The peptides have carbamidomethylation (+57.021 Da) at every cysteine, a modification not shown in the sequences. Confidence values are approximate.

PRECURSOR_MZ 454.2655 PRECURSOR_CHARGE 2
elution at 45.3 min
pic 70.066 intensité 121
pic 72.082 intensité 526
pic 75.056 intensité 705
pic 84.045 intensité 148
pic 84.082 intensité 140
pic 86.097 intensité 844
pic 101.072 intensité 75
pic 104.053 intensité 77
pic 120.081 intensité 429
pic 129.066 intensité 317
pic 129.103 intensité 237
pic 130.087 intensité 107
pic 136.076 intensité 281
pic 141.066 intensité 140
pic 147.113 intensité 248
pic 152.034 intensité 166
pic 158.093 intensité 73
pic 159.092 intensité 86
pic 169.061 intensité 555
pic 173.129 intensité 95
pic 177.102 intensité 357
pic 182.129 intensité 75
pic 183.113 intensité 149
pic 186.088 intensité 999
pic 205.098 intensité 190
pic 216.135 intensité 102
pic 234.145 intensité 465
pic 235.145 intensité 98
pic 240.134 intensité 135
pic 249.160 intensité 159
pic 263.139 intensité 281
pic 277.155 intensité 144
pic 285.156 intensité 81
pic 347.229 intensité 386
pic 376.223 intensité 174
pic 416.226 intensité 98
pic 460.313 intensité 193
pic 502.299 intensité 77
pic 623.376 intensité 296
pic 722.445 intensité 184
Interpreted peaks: immonium V = 72.082, immonium Q-NH3 = 84.045, immonium K-NH3 = 84.082, immonium L/I = 86.097, immonium Q = 101.072, y1-H2O+ = 129.103, y1-NH3+ = 130.087, immonium Y = 136.076, y1+ = 147.113, a2+ = 158.093, b2-NH3+ = 169.061, b2+ = 186.088, y2-H2O+ = 216.135, y2+ = 234.145, int VY-CO = 235.145, int YI-CO = 249.160, int VY = 263.139, int YI = 277.155, b3+ = 285.156, y3+ = 347.229, int VYI = 376.223, y4+ = 460.313, y5+ = 623.376, y6+ = 722.445
Proposed peptide: GQVYILSK, very strong, 99%
Formula: C42H70N10O12
Precursor mass error: -1.1 ppm
Explained intensity: 68%
Bond coverage: 6 of 7
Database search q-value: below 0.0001
Protein: Elongation factor Tu (tufm, A0A8P4GFF2)
Position in protein: 357-364
Taxon: Dicentrarchus labrax
Observed mass: 906.516 Da
Order not fixed by the main ion series: G1-Q2

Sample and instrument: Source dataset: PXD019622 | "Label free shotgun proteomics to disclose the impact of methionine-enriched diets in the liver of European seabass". Derived from Dicentrarchus labrax. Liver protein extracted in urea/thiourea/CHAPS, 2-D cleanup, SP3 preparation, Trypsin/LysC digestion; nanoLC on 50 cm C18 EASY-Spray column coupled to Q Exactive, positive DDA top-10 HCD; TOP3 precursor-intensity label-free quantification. Experimental condition: material: liver; time: 85 days of feeding. The digest was prepared with trypsin. Instrument | Q Exactive.